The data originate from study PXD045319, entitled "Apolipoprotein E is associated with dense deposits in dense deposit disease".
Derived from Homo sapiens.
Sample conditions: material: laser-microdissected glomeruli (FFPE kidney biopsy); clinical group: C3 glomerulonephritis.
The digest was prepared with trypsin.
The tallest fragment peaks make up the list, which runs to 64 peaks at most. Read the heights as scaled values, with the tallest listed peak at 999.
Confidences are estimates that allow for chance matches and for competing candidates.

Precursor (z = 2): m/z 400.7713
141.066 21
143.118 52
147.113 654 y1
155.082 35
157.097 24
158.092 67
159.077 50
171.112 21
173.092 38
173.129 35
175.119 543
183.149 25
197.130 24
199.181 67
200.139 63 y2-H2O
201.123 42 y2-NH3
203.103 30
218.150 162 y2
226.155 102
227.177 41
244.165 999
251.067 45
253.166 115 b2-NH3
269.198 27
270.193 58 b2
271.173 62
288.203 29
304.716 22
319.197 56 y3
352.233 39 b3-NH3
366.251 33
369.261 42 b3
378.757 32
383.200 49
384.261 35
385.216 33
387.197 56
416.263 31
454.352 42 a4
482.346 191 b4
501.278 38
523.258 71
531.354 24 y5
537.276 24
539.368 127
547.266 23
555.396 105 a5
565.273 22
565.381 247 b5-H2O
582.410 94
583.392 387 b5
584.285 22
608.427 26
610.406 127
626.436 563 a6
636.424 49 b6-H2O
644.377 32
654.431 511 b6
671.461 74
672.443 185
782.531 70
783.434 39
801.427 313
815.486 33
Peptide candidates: {"IRVLTAK": 0.99}
Formula: C36H69N11O9; Share of listed intensity explained: 46%; Bond coverage: 5 of 6; Protein: Lipoma-preferred partner (LPP, Q93052); Residues: 601-607; Observed mass: 799.528 Da